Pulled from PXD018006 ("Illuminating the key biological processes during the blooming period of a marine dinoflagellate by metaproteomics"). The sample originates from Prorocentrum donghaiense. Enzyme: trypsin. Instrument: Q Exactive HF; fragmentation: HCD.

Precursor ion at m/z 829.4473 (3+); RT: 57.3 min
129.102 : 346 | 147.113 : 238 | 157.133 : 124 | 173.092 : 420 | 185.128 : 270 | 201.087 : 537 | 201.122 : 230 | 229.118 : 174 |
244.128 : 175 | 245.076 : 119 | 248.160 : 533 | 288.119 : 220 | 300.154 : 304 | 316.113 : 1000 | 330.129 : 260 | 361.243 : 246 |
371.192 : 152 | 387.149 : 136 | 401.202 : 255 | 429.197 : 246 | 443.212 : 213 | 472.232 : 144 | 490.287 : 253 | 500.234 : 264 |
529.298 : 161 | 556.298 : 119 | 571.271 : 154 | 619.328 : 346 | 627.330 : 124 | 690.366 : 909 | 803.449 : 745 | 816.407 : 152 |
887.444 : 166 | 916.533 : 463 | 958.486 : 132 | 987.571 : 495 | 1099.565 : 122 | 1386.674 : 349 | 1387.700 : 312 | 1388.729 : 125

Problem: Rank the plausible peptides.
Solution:
  AEDLAATADKLTADIALLAEEITK - 0.99

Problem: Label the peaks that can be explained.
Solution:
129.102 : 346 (y1-H2O+) | 147.113 : 238 (y1+) | 157.133 : 124 (int(LA-CO)) | 173.092 : 420 (a2+) | 185.128 : 270 (int(LA)) | 201.087 : 537 (b2+) | 201.122 : 230 (int(DL-CO)) | 229.118 : 174 (int(DL)) |
244.128 : 175 (int(DK)) | 245.076 : 119 (int(ED)) | 248.160 : 533 (y2+) | 288.119 : 220 (a3+) | 300.154 : 304 (int(DLA)) | 316.113 : 1000 (b3+) | 330.129 : 260 (int(AEE)) | 361.243 : 246 (y3+) |
371.192 : 152 (int(DLAA)) | 387.149 : 136 (?) | 401.202 : 255 (a4+) | 429.197 : 246 (b4+) | 443.212 : 213 (int(LAEE)) | 472.232 : 144 (?) | 490.287 : 253 (y4+) | 500.234 : 264 (b5+) |
529.298 : 161 (?) | 556.298 : 119 (?) | 571.271 : 154 (b6+) | 619.328 : 346 (y5+) | 627.330 : 124 (?) | 690.366 : 909 (y6+) | 803.449 : 745 (y7+) | 816.407 : 152 (?) |
887.444 : 166 (?) | 916.533 : 463 (y8+) | 958.486 : 132 (?) | 987.571 : 495 (y9+) | 1099.565 : 122 (b11+) | 1386.674 : 349 (b14+) | 1387.700 : 312 (?) | 1388.729 : 125 (?)